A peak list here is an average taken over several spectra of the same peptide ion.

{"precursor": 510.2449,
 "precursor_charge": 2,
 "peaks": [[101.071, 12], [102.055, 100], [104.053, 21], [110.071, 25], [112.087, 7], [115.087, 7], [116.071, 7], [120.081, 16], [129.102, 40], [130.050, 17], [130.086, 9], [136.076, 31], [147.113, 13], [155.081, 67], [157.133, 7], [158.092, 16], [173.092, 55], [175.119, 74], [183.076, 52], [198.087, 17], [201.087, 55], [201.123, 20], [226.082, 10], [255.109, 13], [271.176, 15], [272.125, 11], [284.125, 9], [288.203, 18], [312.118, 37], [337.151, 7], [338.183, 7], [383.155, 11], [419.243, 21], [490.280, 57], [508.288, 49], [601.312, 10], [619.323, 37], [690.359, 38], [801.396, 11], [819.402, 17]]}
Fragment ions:
mz,ion
102.06,a_1
175.12,y_1
490.28,y_4
173.09,a_2
201.09,b_2
183.08,b_2-H2O
690.36,y_6
619.32,y_5
312.12,b_3-H2O
104.05,M immonium
419.24,y_3
288.20,y_2
819.40,y_7
158.09,y_1-NH3
271.18,y_2-NH3
272.13,int AEA
801.40,y_7-H2O
383.16,b_4-H2O
601.31,y_5-H2O
112.09,R-NH3 immonium
Sequence: EAEAEAMLR
Estimated confidence: firm
PTMs: none
Formula: C41H70N12O16S
Intensity explained: 63%
Backbone bonds with an ion: 7 of 8
Species: Escherichia coli
Order not fixed by the main ion series: E1-A2

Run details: The sample was prepared from Escherichia coli. These are HCD spectra.